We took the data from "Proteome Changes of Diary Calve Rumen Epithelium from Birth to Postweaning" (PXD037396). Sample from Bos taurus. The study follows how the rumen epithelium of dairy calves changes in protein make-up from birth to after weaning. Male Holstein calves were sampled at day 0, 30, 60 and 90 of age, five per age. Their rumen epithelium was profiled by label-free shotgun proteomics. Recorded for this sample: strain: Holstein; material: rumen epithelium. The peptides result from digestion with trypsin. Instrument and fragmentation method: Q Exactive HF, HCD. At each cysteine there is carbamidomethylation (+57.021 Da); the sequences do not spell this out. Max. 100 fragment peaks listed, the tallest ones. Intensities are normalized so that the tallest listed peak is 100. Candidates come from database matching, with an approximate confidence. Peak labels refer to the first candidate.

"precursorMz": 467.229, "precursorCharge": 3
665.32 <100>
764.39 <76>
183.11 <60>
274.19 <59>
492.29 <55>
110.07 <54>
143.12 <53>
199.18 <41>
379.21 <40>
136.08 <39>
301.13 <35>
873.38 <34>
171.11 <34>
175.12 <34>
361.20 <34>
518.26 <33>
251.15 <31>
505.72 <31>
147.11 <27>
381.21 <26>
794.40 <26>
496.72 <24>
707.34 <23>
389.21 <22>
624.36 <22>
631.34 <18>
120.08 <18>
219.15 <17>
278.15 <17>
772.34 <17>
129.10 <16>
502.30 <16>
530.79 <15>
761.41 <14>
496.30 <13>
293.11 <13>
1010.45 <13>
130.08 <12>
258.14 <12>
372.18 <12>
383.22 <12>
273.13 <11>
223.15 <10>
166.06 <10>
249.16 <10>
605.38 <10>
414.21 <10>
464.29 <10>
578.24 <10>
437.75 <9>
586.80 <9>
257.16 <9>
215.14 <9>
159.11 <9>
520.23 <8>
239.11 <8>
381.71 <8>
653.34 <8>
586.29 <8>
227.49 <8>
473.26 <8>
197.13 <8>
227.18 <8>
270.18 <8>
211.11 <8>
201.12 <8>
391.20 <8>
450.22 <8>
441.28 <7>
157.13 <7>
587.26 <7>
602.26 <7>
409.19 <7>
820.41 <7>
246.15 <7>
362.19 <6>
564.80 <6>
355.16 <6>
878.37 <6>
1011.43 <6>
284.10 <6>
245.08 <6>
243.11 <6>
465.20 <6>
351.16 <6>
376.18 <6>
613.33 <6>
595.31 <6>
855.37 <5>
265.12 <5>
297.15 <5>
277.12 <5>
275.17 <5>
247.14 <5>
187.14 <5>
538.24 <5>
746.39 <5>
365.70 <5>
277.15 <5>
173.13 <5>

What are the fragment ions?
110.07 H immonium, 199.18 a_2+, 136.08 Y immonium, 873.38 y_7+, 505.72 y_8++, 147.11 y_1+, 496.72 y_8-H2O++, 120.08 F immonium, 278.15 y_2+, 772.34 y_6+, 129.10 y_1-H2O+, 1010.45 y_8+, 130.08 y_1-NH3+, 578.24 y_9-H2O++, 520.23 y_4-H2O+, 227.18 b_2+, 587.26 y_9++, 409.19 y_3+, 465.20 int. TSFE, 855.37 y_7-H2O+, 538.24 y_4+

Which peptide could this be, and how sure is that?
1. IIYHTSFEMMK - 0.99

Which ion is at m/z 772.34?
Ion: y_6+. m/z: 772.34. Corresponds to the last 6 residues (SFEMMK), charge 1+.

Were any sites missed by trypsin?
Zero.

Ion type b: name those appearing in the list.
b2.